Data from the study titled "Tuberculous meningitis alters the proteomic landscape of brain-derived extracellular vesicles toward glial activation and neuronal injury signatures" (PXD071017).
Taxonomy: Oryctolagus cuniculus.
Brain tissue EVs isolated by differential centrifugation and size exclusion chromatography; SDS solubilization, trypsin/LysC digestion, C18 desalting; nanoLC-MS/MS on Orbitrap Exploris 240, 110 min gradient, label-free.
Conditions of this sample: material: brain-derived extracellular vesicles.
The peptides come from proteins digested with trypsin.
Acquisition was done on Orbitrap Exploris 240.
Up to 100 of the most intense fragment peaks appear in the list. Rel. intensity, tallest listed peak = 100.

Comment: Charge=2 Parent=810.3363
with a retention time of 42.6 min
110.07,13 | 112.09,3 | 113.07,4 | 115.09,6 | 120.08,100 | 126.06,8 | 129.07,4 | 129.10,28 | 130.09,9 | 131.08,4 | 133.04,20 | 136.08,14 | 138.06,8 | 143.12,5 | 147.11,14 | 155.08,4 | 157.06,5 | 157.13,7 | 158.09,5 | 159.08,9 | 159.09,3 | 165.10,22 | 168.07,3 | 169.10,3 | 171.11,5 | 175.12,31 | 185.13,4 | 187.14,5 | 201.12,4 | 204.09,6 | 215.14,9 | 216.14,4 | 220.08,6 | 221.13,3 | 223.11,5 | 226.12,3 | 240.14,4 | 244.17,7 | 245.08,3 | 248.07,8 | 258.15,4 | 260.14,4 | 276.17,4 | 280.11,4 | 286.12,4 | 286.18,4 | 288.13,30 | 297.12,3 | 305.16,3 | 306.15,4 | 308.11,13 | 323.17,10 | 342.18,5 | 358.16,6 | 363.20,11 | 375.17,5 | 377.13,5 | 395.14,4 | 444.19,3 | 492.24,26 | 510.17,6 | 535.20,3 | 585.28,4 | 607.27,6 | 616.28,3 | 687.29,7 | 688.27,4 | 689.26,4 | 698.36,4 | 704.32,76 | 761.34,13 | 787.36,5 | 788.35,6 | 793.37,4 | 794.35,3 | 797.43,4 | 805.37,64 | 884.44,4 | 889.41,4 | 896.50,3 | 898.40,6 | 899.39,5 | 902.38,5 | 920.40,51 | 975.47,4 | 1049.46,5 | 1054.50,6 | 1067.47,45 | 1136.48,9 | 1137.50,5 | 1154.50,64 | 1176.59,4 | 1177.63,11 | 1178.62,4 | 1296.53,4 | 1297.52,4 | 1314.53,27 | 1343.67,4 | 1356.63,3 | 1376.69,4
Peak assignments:
Imm-R-NH3	112.09
Imm-F	120.08
a2	131.08
Imm-C(cam)	133.04
y1-NH3	158.09
b2	159.08
y1	175.12
internal C[+57.0215]S-CO	220.08
internal DE	245.08
internal C[+57.0215]S	248.07
y2	276.17
internal FC[+57.0215]-CO	280.11
b3-H2O	288.13
b3	306.15
internal FC[+57.0215]	308.11
y3	363.20
internal FC[+57.0215]S-H2O	377.13
internal FC[+57.0215]S	395.14
y4	492.24
internal C[+57.0215]SFD	510.17
b5-H2O	535.20
y5	607.27
y6-NH3	687.29
y6	704.32
y7-H2O	787.36
y7-NH3	788.35
y7	805.37
y8-H2O	902.38
y8	920.40
y9-H2O	1049.46
y9	1067.47
y10-H2O	1136.48
y10	1154.50
y11-H2O	1296.53
y11-NH3	1297.52
y11	1314.53
Best match: GTFC[+57.0215]SFDTPDESTR, probability 99%
Modified residues: carbamidomethylation on C4
Elemental formula: C67H98N18O27S
Monoisotopic mass: 1618.6570 Da
Precursor error: +0.7 ppm
Explained intensity: 64%
Bonds covered: 12 of 13
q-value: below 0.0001
From protein: 4-aminobutyrate aminotransferase, mitochondrial (ABAT, A0A5F9DN53)
Protein's organism: Oryctolagus cuniculus
Order not fixed by the main ion series: G1-T2